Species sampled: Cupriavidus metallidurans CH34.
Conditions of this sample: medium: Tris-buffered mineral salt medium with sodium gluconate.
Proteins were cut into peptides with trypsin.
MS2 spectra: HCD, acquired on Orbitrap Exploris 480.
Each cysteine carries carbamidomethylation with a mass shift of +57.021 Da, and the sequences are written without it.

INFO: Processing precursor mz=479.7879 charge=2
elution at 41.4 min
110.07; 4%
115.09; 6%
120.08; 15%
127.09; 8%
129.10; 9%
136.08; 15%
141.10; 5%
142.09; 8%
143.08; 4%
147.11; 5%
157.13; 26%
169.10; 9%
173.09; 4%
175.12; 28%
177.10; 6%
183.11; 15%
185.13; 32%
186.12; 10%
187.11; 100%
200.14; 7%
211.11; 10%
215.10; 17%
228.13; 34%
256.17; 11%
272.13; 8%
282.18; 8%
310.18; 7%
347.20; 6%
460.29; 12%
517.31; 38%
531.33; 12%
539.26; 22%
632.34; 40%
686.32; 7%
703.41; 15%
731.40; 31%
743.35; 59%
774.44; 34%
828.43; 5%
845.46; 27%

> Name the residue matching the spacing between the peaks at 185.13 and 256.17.
The residue mass of alanine (A) is 71.04, which matches the gap of 71.04.

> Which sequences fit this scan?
{"LAAATALATR": "99%"}

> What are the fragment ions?
m/z 175.12: y1
m/z 347.20: y3
m/z 460.29: y4
m/z 531.33: y5
m/z 703.41: y7
m/z 774.44: y8
m/z 185.13: b2
m/z 256.17: b3
m/z 157.13: a2

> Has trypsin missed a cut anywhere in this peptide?
Count: 0.

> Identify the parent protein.
Bifunctional NAD(P)H-hydrate repair enzyme (nnrD, Q1LM69), residues 421 to 430.

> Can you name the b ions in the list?
b2 and b3.